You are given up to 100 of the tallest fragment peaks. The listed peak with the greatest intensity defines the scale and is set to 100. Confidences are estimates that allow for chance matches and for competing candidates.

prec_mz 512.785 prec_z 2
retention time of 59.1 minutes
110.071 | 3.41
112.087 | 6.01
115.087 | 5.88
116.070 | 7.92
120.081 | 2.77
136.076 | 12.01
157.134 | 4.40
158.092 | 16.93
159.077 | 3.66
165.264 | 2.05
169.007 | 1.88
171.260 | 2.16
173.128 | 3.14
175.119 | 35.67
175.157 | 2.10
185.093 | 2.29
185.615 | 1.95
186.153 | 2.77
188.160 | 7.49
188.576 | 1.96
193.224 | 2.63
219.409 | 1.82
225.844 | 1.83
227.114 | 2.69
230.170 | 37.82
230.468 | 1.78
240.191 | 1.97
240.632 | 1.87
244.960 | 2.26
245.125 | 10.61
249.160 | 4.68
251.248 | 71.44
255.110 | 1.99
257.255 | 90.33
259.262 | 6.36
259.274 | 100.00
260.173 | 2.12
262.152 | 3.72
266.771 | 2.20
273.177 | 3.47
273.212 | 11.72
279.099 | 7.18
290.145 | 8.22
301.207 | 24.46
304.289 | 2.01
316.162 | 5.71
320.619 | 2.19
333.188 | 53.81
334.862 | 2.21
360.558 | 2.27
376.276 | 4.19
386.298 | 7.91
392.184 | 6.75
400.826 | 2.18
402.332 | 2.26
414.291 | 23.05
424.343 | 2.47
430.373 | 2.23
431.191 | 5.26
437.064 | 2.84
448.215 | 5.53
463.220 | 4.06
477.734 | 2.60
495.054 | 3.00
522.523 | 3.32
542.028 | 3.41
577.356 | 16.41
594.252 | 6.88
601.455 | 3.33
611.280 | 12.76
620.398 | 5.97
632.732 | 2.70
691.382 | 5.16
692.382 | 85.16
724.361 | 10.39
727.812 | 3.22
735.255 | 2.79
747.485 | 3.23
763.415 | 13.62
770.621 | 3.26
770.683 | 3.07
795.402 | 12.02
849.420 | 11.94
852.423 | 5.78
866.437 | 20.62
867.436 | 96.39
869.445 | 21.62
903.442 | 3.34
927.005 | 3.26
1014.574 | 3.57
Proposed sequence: (tmt)-AIYDASR
Confidence in the match: very high
Monoisotopic mass: 1023.5552 Da; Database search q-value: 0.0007; Neutral mass: 1023.555 Da; Order not shown by the fragments: none
Labelled peaks:
- y1, 175.119
- y2, 262.152
- y3, 333.188
- y4, 448.215
- y5, 611.280
- y6, 724.361
- b1, 301.207
- b2, 414.291
- b3, 577.356
- b4, 692.382
- b5, 763.415
- y1-NH3, 158.092
- y2-NH3, 245.125
- y3-NH3, 316.162
- y4-NH3, 431.191
- y5-NH3, 594.252
- a1, 273.212
- a2, 386.298
- internal IYD, 392.184
- internal IYDA, 463.220
- immonium R-NH3, 112.087
- immonium Y, 136.076
- tag ion, 230.170

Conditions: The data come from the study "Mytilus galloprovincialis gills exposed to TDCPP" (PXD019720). The biological source of the sample is Mytilus galloprovincialis. Mediterranean mussels were exposed for 7 and 28 days to seawater (control), an acetone solvent control, or 10 µg/L of the flame retardant TDCPP, and their gill proteomes were compared. Gill protein pools from the six treatments were labelled with TMT 6-plex, with one pool per treatment in each of three multiplexed experiments. Each experiment was split into eight high-pH reversed-phase fractions. The sample: run type: fraction series; material: gills; mixed conditions: control, solvent control (acetone) and TDCPP 10 µg/L at 7 and 28 days; extract: high pH reversed-phase peptide fraction; fraction: fraction 3. Digest: trypsin. MS used: LTQ Orbitrap Elite.